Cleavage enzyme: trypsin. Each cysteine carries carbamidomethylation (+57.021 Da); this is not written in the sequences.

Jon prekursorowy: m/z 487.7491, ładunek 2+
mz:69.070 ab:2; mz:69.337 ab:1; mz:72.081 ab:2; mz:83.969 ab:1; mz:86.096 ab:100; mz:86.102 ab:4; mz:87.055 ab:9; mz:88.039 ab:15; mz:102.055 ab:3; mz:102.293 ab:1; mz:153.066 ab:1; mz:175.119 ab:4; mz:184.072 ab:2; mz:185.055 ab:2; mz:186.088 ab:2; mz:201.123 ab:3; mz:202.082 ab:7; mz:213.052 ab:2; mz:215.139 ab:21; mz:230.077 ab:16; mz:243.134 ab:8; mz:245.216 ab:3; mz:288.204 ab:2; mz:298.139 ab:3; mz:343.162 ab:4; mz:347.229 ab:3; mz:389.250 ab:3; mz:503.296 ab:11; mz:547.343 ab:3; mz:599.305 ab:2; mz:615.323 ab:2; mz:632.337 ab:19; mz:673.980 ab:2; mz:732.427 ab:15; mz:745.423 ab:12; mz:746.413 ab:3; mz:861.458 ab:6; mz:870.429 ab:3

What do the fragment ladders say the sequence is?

The neutral mass of the precursor (m/z 487.7491, 2+) is 973.484 Da.

With water plus a proton (19.018) as the starting point, the y ladder from the C-terminus reads:
y1 175.119: +156.101 = R
y2 288.204: +113.085 = L/I
y3 389.250: +101.046 = T
y4 503.296: +114.046 = N
y5 632.337: +129.041 = E
y6 745.423: +113.086 = L/I
Mass difference, last y ion to MH+: 229.07 = perhaps D + N (order unknown)

b ions read from the N-terminal end; the starting point is a proton (1.007):
b2 230.077: +229.070 = perhaps D + N (order unknown)
b3 343.162: +113.085 = L/I

What the steps support is <gap 229.070>LENTLR; they leave the rest open. Any L could be I.

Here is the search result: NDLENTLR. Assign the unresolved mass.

ND weighs 229.070, for the gap of 229.070.
The whole peptide comes to 973.483 Da, against 973.484 measured.

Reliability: 0.99
Identified fragments:
175.119  y1
288.204  y2
389.250  y3
503.296  y4
632.337  y5
745.423  y6
230.077  b2
343.162  b3
213.052  b2-NH3
87.055  a1
202.082  a2
215.139  TL internal
243.134  LE internal
86.096  imm L/I
88.039  imm D
102.055  imm E